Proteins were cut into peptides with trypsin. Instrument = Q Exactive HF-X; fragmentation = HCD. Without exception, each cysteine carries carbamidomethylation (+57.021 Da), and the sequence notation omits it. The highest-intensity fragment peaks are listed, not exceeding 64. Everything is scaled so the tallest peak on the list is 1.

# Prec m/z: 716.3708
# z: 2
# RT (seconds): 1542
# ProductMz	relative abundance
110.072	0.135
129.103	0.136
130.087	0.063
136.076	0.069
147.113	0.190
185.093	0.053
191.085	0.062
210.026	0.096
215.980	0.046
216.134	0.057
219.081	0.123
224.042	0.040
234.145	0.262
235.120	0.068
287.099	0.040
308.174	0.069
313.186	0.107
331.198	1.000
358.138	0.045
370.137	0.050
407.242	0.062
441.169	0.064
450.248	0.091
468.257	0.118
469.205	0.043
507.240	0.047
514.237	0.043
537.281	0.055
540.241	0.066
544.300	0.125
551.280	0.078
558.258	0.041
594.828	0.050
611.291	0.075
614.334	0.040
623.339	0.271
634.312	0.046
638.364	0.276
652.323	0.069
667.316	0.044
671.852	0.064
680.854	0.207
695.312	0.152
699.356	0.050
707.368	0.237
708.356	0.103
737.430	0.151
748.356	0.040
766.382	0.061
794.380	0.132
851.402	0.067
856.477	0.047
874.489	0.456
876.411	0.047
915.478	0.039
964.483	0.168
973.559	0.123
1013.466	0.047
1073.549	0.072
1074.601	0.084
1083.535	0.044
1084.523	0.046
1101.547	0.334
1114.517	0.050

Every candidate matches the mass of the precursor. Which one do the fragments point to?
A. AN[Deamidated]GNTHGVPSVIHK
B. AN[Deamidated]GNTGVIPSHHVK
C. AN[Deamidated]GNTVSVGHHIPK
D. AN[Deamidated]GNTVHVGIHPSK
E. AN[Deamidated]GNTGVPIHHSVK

Option: D; peptide: AN[Deamidated]GNTVHVGIHPSK.

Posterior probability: 99%
Ions assigned:
- y3, 331.198
- y8, 874.489
- b11, 1101.547
- y6, 638.364
- y12²⁺, 623.339
- y2, 234.145
- parent-H2O²⁺, 707.368
- y13²⁺, 680.854
- y1, 147.113
- b10, 964.483
- b7, 695.312
- y7, 737.430
- y1-H2O, 129.103
- H immonium, 110.072
- b8, 794.380
- y9, 973.559
- y4, 468.257
- y3-H2O, 313.186
- y4-H2O, 450.248
- y10, 1074.601
- b11²⁺, 551.280
- a11, 1073.549
- int GIH, 308.174
- int HP, 235.120
- b9, 851.402
- b6-H2O, 540.241
- y13-H2O²⁺, 671.852
- b5-H2O, 441.169
- y1-NH3, 130.087
- int HVGI, 407.242
- a8, 766.382
- y2-H2O, 216.134
- int PS, 185.093
- y11²⁺, 594.828
- y8-H2O, 856.477
- b11-NH3, 1084.523
- b13-H2O²⁺, 634.312
- b4, 358.138
- a7, 667.316
- b11-H2O, 1083.535
- b6, 558.258
- int N[Deamidated]GN, 287.099
- y12-H2O²⁺, 614.334